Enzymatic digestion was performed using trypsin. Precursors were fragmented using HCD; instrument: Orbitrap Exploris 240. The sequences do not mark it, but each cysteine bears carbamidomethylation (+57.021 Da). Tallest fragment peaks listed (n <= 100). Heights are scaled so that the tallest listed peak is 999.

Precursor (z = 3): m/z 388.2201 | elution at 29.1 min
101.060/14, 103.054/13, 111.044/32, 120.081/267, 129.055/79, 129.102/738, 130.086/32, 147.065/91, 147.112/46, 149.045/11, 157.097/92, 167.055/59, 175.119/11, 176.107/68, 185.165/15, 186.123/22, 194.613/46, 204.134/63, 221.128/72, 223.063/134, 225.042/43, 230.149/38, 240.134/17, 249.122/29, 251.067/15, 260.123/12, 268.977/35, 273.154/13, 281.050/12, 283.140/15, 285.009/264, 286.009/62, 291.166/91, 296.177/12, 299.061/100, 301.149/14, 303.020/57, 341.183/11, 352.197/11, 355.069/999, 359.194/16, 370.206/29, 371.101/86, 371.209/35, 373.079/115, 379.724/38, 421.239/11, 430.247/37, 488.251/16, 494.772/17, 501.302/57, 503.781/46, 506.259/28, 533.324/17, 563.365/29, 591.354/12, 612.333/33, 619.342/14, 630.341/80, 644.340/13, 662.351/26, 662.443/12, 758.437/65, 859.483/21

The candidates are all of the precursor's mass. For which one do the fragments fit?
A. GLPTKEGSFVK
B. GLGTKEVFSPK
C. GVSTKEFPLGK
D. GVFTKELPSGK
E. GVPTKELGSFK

It is D, GVFTKELPSGK. b and y ions matched in the spectrum: 1 for A, 1 for B, 4 for C, 13 for D and 4 for E.

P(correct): 99%
Peaks accounted for: 120.081 immonium F | 129.102 a2 | 130.086 y1-NH3 | 147.112 y1 | 157.097 b2 | 186.123 y2-H2O | 194.613 y4++ | 204.134 y2 | 221.128 int FT-CO | 230.149 int TK | 249.122 int FT | 273.154 y3-H2O | 291.166 y3 | 341.183 int TKE-H2O | 359.194 int TKE | 370.206 y4-H2O | 371.209 y7-NH3++ | 379.724 y7++ | 421.239 y8-H2O++ | 430.247 y8++ | 494.772 y9-H2O++ | 501.302 y5 | 503.781 y9++ | 506.259 int FTKE | 612.333 y6-H2O | 630.341 y6 | 644.340 b6-H2O | 662.351 b6 | 758.437 y7 | 859.483 y8